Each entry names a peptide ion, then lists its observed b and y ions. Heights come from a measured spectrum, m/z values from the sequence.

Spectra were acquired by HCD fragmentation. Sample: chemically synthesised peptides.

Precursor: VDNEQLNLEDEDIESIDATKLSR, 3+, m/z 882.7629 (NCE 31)
m=1720.824;h=8 y15
m=1119.600;h=39 y10
m=990.558;h=68 y9
m=974.479;h=31 y17++
m=926.458;h=8 b8
m=903.526;h=29 y8
m=860.915;h=34 y15++
m=796.394;h=12 y14++
m=790.442;h=100 y7
m=699.331;h=15 b6
m=675.415;h=70 y6
m=674.359;h=7 y12++
m=604.378;h=31 y5
m=560.304;h=6 y10++
m=503.330;h=31 y4
m=495.783;h=13 y9++
m=458.188;h=7 b4
m=452.267;h=12 y8++
m=395.725;h=7 y7++
m=375.235;h=50 y3
m=338.211;h=6 y6++
m=329.146;h=5 b3
m=262.151;h=49 y2
m=215.103;h=5 b2
m=175.119;h=26 y1

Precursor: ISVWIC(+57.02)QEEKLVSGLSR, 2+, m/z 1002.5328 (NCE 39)
m=1704.874;h=25 y14
m=1518.794;h=62 y13
m=1405.710;h=100 y12
m=1245.680;h=43 y11
m=1117.621;h=53 y10
m=988.579;h=29 y9
m=859.536;h=61 y8
m=731.441;h=54 y7
m=618.357;h=54 y6
m=519.289;h=51 y5
m=486.271;h=47 b4
m=201.123;h=40 b2
m=175.119;h=90 y1

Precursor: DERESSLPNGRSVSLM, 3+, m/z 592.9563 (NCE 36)
m=960.493;h=20 y9
m=863.440;h=10 y8
m=817.369;h=24 b7
m=814.405;h=16 b15++
m=757.863;h=44 b14++
m=714.347;h=6 b13++
m=704.285;h=24 b6
m=664.813;h=5 b12++
m=621.297;h=4 b11++
m=617.253;h=3 b5
m=537.292;h=1 y10++
m=530.221;h=2 b4
m=480.750;h=19 y9++
m=432.224;h=1 y8++
m=409.188;h=1 b7++
m=401.178;h=3 b3
m=352.646;h=1 b6++
m=263.142;h=15 y2
m=245.077;h=10 b2
m=201.093;h=2 b3++
m=150.058;h=100 y1

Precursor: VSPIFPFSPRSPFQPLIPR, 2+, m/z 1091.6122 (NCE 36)
m=1638.911;h=12 y14
m=1587.832;h=25 b14
m=1054.604;h=25 y9
m=1042.078;h=11 y18++
m=998.562;h=39 y17++
m=967.572;h=50 y8
m=893.494;h=27 y15++
m=819.959;h=38 y14++
m=654.383;h=32 y11++
m=595.393;h=55 y5
m=544.313;h=12 b5
m=397.245;h=42 b4
m=385.256;h=10 y3
m=284.160;h=38 b3
m=272.172;h=100 y2
m=175.119;h=48 y1

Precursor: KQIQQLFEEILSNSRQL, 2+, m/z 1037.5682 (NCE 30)
m=1576.833;h=6 y13
m=1457.800;h=3 b12
m=1448.774;h=26 y12
m=1370.768;h=16 b11
m=1335.690;h=62 y11
m=1257.684;h=22 b10
m=1188.622;h=52 y10
m=1144.600;h=19 b9
m=1059.579;h=49 y9
m=1015.557;h=26 b8
m=973.521;h=11 y16++
m=972.021;h=22 b16++
m=930.537;h=42 y8
m=907.992;h=21 b15++
m=886.515;h=28 b7
m=817.453;h=79 y7
m=739.446;h=44 b6
m=704.369;h=100 y6
m=626.362;h=24 b5
m=617.337;h=32 y5
m=503.294;h=24 y4
m=498.303;h=19 b4
m=416.262;h=11 y3
m=370.245;h=44 b3
m=260.160;h=3 y2
m=257.161;h=23 b2

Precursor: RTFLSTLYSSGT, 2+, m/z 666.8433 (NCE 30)
m=1213.621;h=7 b11
m=1156.600;h=24 b10
m=1069.568;h=33 b9
m=982.536;h=67 b8
m=819.472;h=100 b7
m=706.388;h=43 b6
m=605.341;h=10 b5
m=535.287;h=5 b9++
m=518.309;h=12 b4
m=514.214;h=7 y5
m=491.771;h=3 b8++
m=410.240;h=6 b7++
m=405.224;h=4 b3
m=353.698;h=1 b6++
m=351.151;h=10 y4
m=264.119;h=5 y3
m=177.087;h=23 y2
m=120.066;h=13 y1

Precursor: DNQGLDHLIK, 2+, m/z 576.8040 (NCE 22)
m=1006.495;h=55 b9
m=923.531;h=19 y8
m=893.411;h=22 b8
m=795.472;h=100 y7
m=780.327;h=7 b7
m=738.451;h=15 y6
m=643.268;h=8 b6
m=625.367;h=36 y5
m=528.241;h=10 b5
m=519.291;h=90 y9++
m=510.340;h=20 y4
m=503.751;h=4 b9++
m=462.269;h=49 y8++
m=447.209;h=2 b8++
m=415.157;h=15 b4
m=373.281;h=11 y3
m=358.136;h=29 b3
m=260.197;h=24 y2
m=230.077;h=34 b2
m=147.113;h=58 y1

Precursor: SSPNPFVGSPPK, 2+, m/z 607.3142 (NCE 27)
m=1039.557;h=9 y10
m=970.463;h=1 b10
m=942.504;h=5 y9
m=873.410;h=1 b9
m=828.461;h=53 y8
m=786.378;h=1 b8
m=731.409;h=3 y7
m=729.357;h=1 b7
m=630.288;h=1 b6
m=584.340;h=4 y6
m=563.798;h=3 y11++
m=520.282;h=100 y10++
m=485.272;h=9 y5
m=483.220;h=1 b5
m=471.756;h=3 y9++
m=428.250;h=2 y4
m=414.734;h=9 y8++
m=386.167;h=2 b4
m=341.218;h=12 y3
m=272.124;h=1 b3
m=244.166;h=2 y2
m=175.071;h=4 b2
m=147.113;h=1 y1

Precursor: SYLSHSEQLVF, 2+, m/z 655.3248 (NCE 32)
m=1045.495;h=61 b9
m=932.411;h=100 b8
m=804.352;h=18 b7
m=675.310;h=9 b6
m=588.278;h=7 b5
m=523.251;h=8 b9++
m=466.709;h=15 b8++
m=265.155;h=20 y2
m=251.103;h=9 b2
m=166.086;h=48 y1

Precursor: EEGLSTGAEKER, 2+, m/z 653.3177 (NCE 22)
m=1131.516;h=22 b11
m=1047.543;h=30 y10
m=877.437;h=97 y8
m=874.379;h=9 b9
m=790.405;h=47 y7
m=689.358;h=49 y6
m=632.336;h=12 y5
m=617.278;h=10 b6
m=588.796;h=40 y11++
m=561.299;h=15 y4
m=524.275;h=100 y10++
m=516.230;h=15 b5
m=495.764;h=8 y9++
m=439.222;h=16 y8++
m=432.257;h=17 y3
m=429.198;h=21 b4
m=316.114;h=26 b3
m=304.162;h=11 y2
m=259.092;h=11 b2
m=175.119;h=36 y1